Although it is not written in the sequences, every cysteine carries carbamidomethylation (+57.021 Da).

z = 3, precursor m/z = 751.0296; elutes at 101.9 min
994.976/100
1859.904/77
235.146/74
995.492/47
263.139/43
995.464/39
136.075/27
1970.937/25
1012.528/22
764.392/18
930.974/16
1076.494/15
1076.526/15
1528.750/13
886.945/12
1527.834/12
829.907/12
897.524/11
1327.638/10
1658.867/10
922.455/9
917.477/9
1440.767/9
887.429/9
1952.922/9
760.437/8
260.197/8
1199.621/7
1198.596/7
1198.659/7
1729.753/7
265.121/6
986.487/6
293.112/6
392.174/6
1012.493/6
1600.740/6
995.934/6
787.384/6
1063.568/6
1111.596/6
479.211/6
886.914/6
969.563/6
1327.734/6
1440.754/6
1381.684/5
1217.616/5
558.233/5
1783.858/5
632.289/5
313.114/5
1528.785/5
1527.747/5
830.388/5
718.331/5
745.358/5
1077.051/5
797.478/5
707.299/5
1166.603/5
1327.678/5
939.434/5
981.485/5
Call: VYESNMSLESVDHCLQVIK
ID confidence: 0.99
PTMs: only the fixed ones | Molecular formula: C96H155N25O33S2 | Monoisotopic mass: 2250.0661 Da | Precursor error: +0.4 ppm | Intensity explained: 61% | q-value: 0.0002 | From protein: Tegumental protein (D915_005062, A0A4E0R6U0) | Position in protein: 84-102 | Observed mass: 2250.067 Da | Residues the ladder does not order: E9-S10, D12-H13, C14-V17, I18-K19
Fragment annotation:
- 260.197: y2
- 760.437: y6
- 1012.528: y8
- 1111.596: y9
- 1327.678: y11
- 1440.754: y12
- 764.392: y13^2+
- 829.907: y14^2+
- 886.945: y15^2+
- 1859.904: y16
- 994.976: y17^2+
- 1076.494: y18^2+
- 263.139: b2
- 392.174: b3
- 479.211: b4
- 995.492: y8-NH3
- 1970.937: y17-H2O
- 235.146: a2
- 745.358: p-NH3^3+
- 293.112: YE internal
- 136.075: imm Y

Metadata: The sample material stems from Fasciola hepatica. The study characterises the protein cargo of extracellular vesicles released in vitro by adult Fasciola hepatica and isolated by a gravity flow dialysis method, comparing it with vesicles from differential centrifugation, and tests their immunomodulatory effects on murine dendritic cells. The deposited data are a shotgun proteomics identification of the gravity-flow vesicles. Conditions of this sample: material: extracellular vesicles from excretory-secretory products; time: adult stage, 5 h culture; extract: gravity flow dialysis isolation. Proteolysis was carried out with trypsin.